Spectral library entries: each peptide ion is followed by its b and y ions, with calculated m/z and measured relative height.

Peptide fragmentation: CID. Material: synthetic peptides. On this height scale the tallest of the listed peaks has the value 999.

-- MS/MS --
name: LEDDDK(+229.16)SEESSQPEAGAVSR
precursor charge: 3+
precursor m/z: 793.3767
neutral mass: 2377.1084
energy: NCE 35
Peak: 243.13 / 10 b2; Peak: 245.14 / 31 y5 2+; Peak: 262.15 / 10 y2; Peak: 358.16 / 21 b3; Peak: 361.22 / 62 y3; Peak: 393.71 / 73 y8 2+; Peak: 432.26 / 21 y4; Peak: 457.74 / 62 y9 2+
Peak: 473.19 / 83 b4; Peak: 489.28 / 135 y5; Peak: 501.25 / 10 y10 2+; Peak: 516.76 / 31 b7 2+; Peak: 544.77 / 21 y11 2+; Peak: 560.32 / 270 y6; Peak: 581.28 / 94 b8 2+; Peak: 588.21 / 42 b5
Peak: 645.80 / 135 b9 2+; Peak: 673.81 / 52 y13 2+; Peak: 689.36 / 260 y7; Peak: 717.33 / 83 y14 2+; Peak: 732.83 / 208 b11 2+; Peak: 786.41 / 999 y8; Peak: 796.86 / 31 b12 2+; Peak: 845.39 / 42 b13 2+
Peak: 895.96 / 94 y15 2+; Peak: 914.47 / 125 y9; Peak: 945.47 / 229 b6; Peak: 953.47 / 114 y16 2+; Peak: 973.94 / 42 b16 2+; Peak: 1001.50 / 229 y10; Peak: 1009.46 / 52 b17 2+; Peak: 1010.98 / 135 y17 2+
Peak: 1032.50 / 52 b7; Peak: 1058.99 / 31 b18 2+; Peak: 1068.50 / 135 y18 2+; Peak: 1088.53 / 94 y11; Peak: 1102.51 / 94 b19 2+; Peak: 1133.02 / 31 y19 2+; Peak: 1161.55 / 73 b8; Peak: 1217.58 / 62 y12
Peak: 1377.62 / 21 b10; Peak: 1464.65 / 21 b11; Peak: 1592.71 / 42 b12

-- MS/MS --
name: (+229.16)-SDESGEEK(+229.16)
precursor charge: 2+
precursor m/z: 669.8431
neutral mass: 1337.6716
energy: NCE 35
Peak: 317.20 / 110 b1; Peak: 346.19 / 10 y4 2+; Peak: 376.28 / 430 y1; Peak: 389.71 / 10 y5 2+; Peak: 432.23 / 999 b2; Peak: 454.23 / 40 y6 2+; Peak: 505.32 / 539 y2; Peak: 561.27 / 500 b3
Peak: 634.36 / 180 y3; Peak: 648.30 / 440 b4; Peak: 691.38 / 230 y4; Peak: 705.33 / 100 b5; Peak: 778.41 / 549 y5; Peak: 834.37 / 519 b6; Peak: 907.46 / 829 y6; Peak: 963.41 / 380 b7
Peak: 1022.48 / 210 y7

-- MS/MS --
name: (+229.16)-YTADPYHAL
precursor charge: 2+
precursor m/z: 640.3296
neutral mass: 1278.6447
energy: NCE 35
Peak: 340.20 / 90 y3; Peak: 539.26 / 420 b7 2+; Peak: 565.32 / 20 b3; Peak: 574.78 / 759 b8 2+; Peak: 600.31 / 629 y5; Peak: 680.35 / 999 b4; Peak: 777.40 / 10 b5; Peak: 940.46 / 270 b6

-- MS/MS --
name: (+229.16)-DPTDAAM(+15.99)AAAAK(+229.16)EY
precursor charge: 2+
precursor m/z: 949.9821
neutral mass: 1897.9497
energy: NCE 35
Peak: 345.20 / 340 b1; Peak: 442.25 / 10 b2; Peak: 543.30 / 20 b3; Peak: 550.29 / 20 y8 2+; Peak: 658.32 / 999 b4; Peak: 668.38 / 110 y3; Peak: 678.84 / 20 y11 2+; Peak: 729.36 / 100 b5
Peak: 739.42 / 130 y4; Peak: 777.89 / 80 y13 2+; Peak: 794.92 / 180 b12 2+; Peak: 800.40 / 120 b6; Peak: 810.46 / 140 y5; Peak: 859.45 / 270 b13 2+; Peak: 881.49 / 130 y6; Peak: 952.53 / 10 y7
Peak: 1018.47 / 40 b8; Peak: 1089.51 / 40 b9; Peak: 1099.57 / 50 y8; Peak: 1160.55 / 60 b10; Peak: 1170.60 / 40 y9; Peak: 1231.58 / 40 b11; Peak: 1241.64 / 370 y10; Peak: 1356.67 / 20 y11
Peak: 1554.77 / 180 y13

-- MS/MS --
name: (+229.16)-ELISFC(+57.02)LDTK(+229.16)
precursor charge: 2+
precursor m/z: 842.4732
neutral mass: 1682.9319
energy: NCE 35
Peak: 359.21 / 330 b1; Peak: 376.28 / 110 y1; Peak: 433.24 / 40 y5 2+; Peak: 472.30 / 470 b2; Peak: 477.32 / 999 y2; Peak: 585.38 / 480 b3; Peak: 592.35 / 160 y3; Peak: 672.41 / 240 b4
Peak: 705.43 / 140 y4; Peak: 819.48 / 150 b5; Peak: 865.47 / 240 y5; Peak: 979.51 / 150 b6; Peak: 1012.53 / 240 y6; Peak: 1092.60 / 100 b7; Peak: 1099.57 / 679 y7; Peak: 1207.62 / 819 b8
Peak: 1212.65 / 190 y8; Peak: 1308.67 / 50 b9; Peak: 1325.73 / 170 y9

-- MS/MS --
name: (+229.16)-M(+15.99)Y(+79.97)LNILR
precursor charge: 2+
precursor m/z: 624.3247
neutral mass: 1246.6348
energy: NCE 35
Peak: 175.12 / 80 y1; Peak: 288.20 / 450 y2; Peak: 314.71 / 10 y5 2+; Peak: 377.21 / 120 b1; Peak: 401.29 / 290 y3; Peak: 515.33 / 160 y4; Peak: 628.41 / 30 y5; Peak: 733.32 / 60 b3
Peak: 847.36 / 500 b4; Peak: 871.44 / 220 y6; Peak: 960.45 / 789 b5; Peak: 1073.53 / 999 b6

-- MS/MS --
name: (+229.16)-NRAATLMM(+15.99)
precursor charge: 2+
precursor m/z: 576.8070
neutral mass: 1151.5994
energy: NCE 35
Peak: 428.76 / 200 b6 2+; Peak: 494.28 / 999 b7 2+; Peak: 500.31 / 100 b2; Peak: 856.52 / 200 b6; Peak: 987.56 / 200 b7

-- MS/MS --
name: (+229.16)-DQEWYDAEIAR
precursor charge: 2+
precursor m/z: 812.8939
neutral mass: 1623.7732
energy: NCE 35
Peak: 345.20 / 150 b1; Peak: 359.24 / 140 y3; Peak: 473.26 / 70 b2; Peak: 488.28 / 20 y4; Peak: 559.32 / 999 y5; Peak: 602.30 / 240 b3; Peak: 674.35 / 70 y6; Peak: 788.38 / 160 b4
Peak: 837.41 / 80 y7; Peak: 951.44 / 100 b5; Peak: 1023.49 / 230 y8; Peak: 1066.47 / 939 b6; Peak: 1137.51 / 60 b7; Peak: 1152.53 / 70 y9; Peak: 1266.55 / 220 b8; Peak: 1280.59 / 130 y10
Peak: 1379.63 / 80 b9; Peak: 1450.67 / 90 b10

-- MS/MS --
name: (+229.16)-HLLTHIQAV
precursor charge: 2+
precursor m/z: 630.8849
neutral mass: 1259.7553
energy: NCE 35
Peak: 317.18 / 40 y3; Peak: 367.23 / 10 b1; Peak: 416.26 / 120 b5 2+; Peak: 430.27 / 20 y4; Peak: 472.80 / 100 b6 2+; Peak: 480.31 / 40 b2; Peak: 536.83 / 939 b7 2+; Peak: 567.32 / 50 y5
Peak: 572.35 / 999 b8 2+; Peak: 593.40 / 80 b3; Peak: 668.37 / 30 y6; Peak: 694.44 / 70 b4; Peak: 781.46 / 20 y7; Peak: 831.50 / 130 b5; Peak: 894.54 / 10 y8; Peak: 944.59 / 200 b6

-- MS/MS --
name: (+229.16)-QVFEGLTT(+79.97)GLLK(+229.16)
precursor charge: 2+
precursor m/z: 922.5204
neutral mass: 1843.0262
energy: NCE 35
Peak: 358.23 / 160 b1; Peak: 376.28 / 549 y1; Peak: 457.30 / 260 b2; Peak: 471.27 / 20 y6 2+; Peak: 489.36 / 330 y2; Peak: 556.32 / 10 y8 2+; Peak: 602.44 / 250 y3; Peak: 604.37 / 180 b3
Peak: 659.47 / 999 y4; Peak: 694.38 / 40 y10 2+; Peak: 733.41 / 549 b4; Peak: 743.91 / 100 y11 2+; Peak: 790.43 / 180 b5; Peak: 840.48 / 90 y5; Peak: 903.51 / 300 b6; Peak: 941.53 / 40 y6
Peak: 1004.56 / 140 b7; Peak: 1054.61 / 50 y7; Peak: 1111.63 / 300 y8; Peak: 1185.58 / 20 b8; Peak: 1240.68 / 130 y9; Peak: 1242.60 / 200 b9; Peak: 1355.68 / 150 b10; Peak: 1387.74 / 180 y10
Peak: 1468.77 / 240 b11; Peak: 1486.81 / 100 y11

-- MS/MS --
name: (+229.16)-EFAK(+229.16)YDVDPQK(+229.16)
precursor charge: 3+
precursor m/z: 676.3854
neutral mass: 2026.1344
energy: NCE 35
Peak: 301.20 / 10 y3 2+; Peak: 359.21 / 20 b1; Peak: 376.28 / 50 y1; Peak: 467.79 / 30 b4 2+; Peak: 549.32 / 20 b5 2+; Peak: 601.39 / 759 y3; Peak: 606.84 / 460 b6 2+; Peak: 656.37 / 40 b7 2+
Peak: 713.88 / 999 b8 2+; Peak: 716.41 / 30 y4; Peak: 761.44 / 10 y9 2+; Peak: 815.48 / 120 y5; Peak: 834.97 / 40 y10 2+; Peak: 1426.76 / 10 b8

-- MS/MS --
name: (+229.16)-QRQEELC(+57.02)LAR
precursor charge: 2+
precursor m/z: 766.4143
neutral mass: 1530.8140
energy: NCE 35
Peak: 246.16 / 32 y2; Peak: 358.23 / 97 b1; Peak: 359.24 / 64 y3; Peak: 450.74 / 97 b5 2+; Peak: 507.28 / 64 b6 2+; Peak: 514.33 / 193 b2; Peak: 519.27 / 97 y4; Peak: 587.30 / 516 b7 2+
Peak: 632.35 / 999 y5; Peak: 642.39 / 258 b3; Peak: 643.84 / 451 b8 2+; Peak: 679.36 / 580 b9 2+; Peak: 761.40 / 161 y6; Peak: 771.43 / 226 b4; Peak: 890.44 / 97 y7; Peak: 900.47 / 709 b5
Peak: 1013.56 / 97 b6; Peak: 1018.50 / 322 y8; Peak: 1173.59 / 32 b7; Peak: 1174.60 / 32 y9; Peak: 1286.67 / 97 b8; Peak: 1357.71 / 677 b9

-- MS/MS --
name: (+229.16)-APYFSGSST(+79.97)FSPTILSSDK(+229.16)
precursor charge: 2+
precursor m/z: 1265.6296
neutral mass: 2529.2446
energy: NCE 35
Peak: 376.28 / 50 y1; Peak: 491.30 / 20 y2; Peak: 561.32 / 20 b3; Peak: 578.33 / 10 y3; Peak: 665.37 / 50 y4; Peak: 708.39 / 30 b4; Peak: 752.88 / 20 y11 2+; Peak: 778.45 / 60 y5
Peak: 795.42 / 30 b5; Peak: 796.39 / 10 y12 2+; Peak: 852.45 / 30 b6; Peak: 868.42 / 10 y14 2+; Peak: 891.53 / 30 y6; Peak: 911.94 / 10 y15 2+; Peak: 939.48 / 30 b7; Peak: 985.47 / 10 y16 2+
Peak: 992.58 / 30 y7; Peak: 1026.51 / 30 b8; Peak: 1067.00 / 40 y17 2+; Peak: 1089.64 / 130 y8; Peak: 1115.53 / 30 y18 2+; Peak: 1176.67 / 140 y9; Peak: 1207.52 / 999 b9; Peak: 1323.74 / 120 y10
Peak: 1354.59 / 10 b10; Peak: 1591.78 / 10 y12; Peak: 1735.84 / 10 y14; Peak: 1822.87 / 10 y15

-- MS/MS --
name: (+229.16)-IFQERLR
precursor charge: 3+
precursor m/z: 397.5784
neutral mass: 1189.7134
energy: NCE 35
Peak: 175.12 / 340 y1; Peak: 222.66 / 420 y3 2+; Peak: 287.18 / 50 y4 2+; Peak: 288.20 / 310 y2; Peak: 343.25 / 819 b1; Peak: 351.21 / 30 y5 2+; Peak: 424.74 / 230 y6 2+; Peak: 444.30 / 70 y3
Peak: 452.27 / 999 b5 2+; Peak: 490.32 / 539 b2; Peak: 508.81 / 370 b6 2+; Peak: 573.35 / 20 y4; Peak: 618.38 / 150 b3; Peak: 747.42 / 170 b4